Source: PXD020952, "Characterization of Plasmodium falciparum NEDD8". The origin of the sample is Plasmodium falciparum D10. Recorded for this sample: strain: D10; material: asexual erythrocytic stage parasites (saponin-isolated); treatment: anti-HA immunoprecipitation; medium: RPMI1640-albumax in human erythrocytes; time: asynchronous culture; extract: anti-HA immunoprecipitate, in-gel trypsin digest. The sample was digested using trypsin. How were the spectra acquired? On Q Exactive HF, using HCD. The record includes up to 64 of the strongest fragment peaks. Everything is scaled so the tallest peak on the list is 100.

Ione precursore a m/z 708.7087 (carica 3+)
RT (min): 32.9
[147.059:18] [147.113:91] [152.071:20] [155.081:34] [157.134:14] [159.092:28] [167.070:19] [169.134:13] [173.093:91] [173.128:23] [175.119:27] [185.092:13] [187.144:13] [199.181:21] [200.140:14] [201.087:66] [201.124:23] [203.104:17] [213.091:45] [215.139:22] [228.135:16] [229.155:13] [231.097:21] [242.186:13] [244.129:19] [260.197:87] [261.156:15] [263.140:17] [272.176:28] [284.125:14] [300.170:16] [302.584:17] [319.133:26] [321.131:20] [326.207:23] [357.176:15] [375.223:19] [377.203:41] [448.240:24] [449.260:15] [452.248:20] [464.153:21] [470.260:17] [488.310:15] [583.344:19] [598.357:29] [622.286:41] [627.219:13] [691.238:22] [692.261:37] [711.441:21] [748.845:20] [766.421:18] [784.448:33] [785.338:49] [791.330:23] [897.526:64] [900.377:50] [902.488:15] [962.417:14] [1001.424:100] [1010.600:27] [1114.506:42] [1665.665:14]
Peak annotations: y1 (147.113) | imm. W (159.092) | a2 (272.176) | b2 (300.170) | PTGT internal (357.176) | y3 (377.203) | y4 (448.240) | b8^2+ (449.260) | PTGTL internal (470.260) | PTGTLL internal (583.344) | y5 (622.286) | b7-H2O (766.421) | b8 (897.526) | y7 (900.377) | y8 (1001.424) | b9 (1010.600) | y9 (1114.506)
Top hit: WLKPTGTLLITDYC[+71.0371]ATEK
How sure: high
Other candidates: none found
Mods: propionamide on C14 | Chemical formula: C97H154N22O29S | Monoisotopic mass: 2123.0973 Da | Precursor error: +3.3 ppm | Intensity explained: 35% | Bonds covered: 9 of 17 | Source protein: Phosphoethanolamine N-methyltransferase (PMT, Q8IDQ9) | Protein positions: 148-165 | Precursor neutral mass: 2123.104 Da